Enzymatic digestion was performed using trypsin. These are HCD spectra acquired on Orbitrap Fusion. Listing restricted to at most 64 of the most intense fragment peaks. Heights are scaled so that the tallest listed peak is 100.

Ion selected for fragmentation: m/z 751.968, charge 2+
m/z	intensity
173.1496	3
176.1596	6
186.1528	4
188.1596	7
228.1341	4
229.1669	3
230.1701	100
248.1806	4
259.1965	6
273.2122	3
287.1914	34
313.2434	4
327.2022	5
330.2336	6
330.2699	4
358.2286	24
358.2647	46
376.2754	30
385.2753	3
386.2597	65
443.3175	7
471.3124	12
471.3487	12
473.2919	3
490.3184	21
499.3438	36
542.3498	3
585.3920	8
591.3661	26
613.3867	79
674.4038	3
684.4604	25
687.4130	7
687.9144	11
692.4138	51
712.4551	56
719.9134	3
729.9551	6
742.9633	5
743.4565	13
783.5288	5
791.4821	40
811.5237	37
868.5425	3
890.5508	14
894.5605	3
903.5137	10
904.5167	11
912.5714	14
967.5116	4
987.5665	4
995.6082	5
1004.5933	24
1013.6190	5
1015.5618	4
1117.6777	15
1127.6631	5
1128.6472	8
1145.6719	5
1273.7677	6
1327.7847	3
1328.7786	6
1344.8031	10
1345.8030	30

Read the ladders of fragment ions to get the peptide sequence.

The precursor ion at m/z 751.968 carries charge 2+, so its neutral mass is 1501.921 Da.

Reading the y ions from the C-terminus, with water plus a proton (19.018) as the start:
y1 376.2754: +357.2576 = K(+229.16)
y2 490.3184: +114.0430 = N
y3 591.3661: +101.0477 = T
y4 692.4138: +101.0477 = T
y5 791.4821: +99.0683 = V
y6 890.5508: +99.0687 = V
y7 1004.5933: +114.0425 = N
y8 1117.6777: +113.0844 = L/I
MH+ exceeds the last y ion by 385.25, corresponding to perhaps R, or G + V, after taking off the terminal +229.16 (order unknown)

b series, reading in from the N-terminus, initial value a proton (1.007):
b1 287.1914: +286.1841 = G with the terminal +229.16
b2 386.2597: +99.0683 = V
b3 499.3438: +113.0841 = L/I
b4 613.3867: +114.0429 = N
b5 712.4551: +99.0684 = V
b6 811.5237: +99.0686 = V
b7 912.5714: +101.0477 = T
b8 1013.6190: +101.0476 = T
b9 1127.6631: +114.0441 = N
The whole peptide (MH+ - H2O) lies 357.26 above the last b ion, matching K(+229.16)

(+229.16)-GVINVVTTNK(+229.16), calculated mass 1501.923 Da, is the peptide that was matched. Note that the steps do not separate L from I.

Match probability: 99%
Annotated peaks: 376.2754 y1; 490.3184 y2; 591.3661 y3; 692.4138 y4; 791.4821 y5; 890.5508 y6; 1004.5933 y7; 1117.6777 y8; 287.1914 b1; 386.2597 b2; 499.3438 b3; 613.3867 b4; 712.4551 b5; 811.5237 b6; 912.5714 b7; 1013.6190 b8; 1127.6631 b9; 473.2919 y2-NH3; 674.4038 y4-H2O; 987.5665 y7-NH3; 894.5605 b7-H2O; 995.6082 b8-H2O; 259.1965 a1; 358.2647 a2; 471.3487 a3; 585.3920 a4; 684.4604 a5; 783.5288 a6; 742.9633 precursor-H2O++; 743.4565 precursor-NH3++; 228.1341 int. IN; 327.2022 int. VIN; 230.1701 tag ion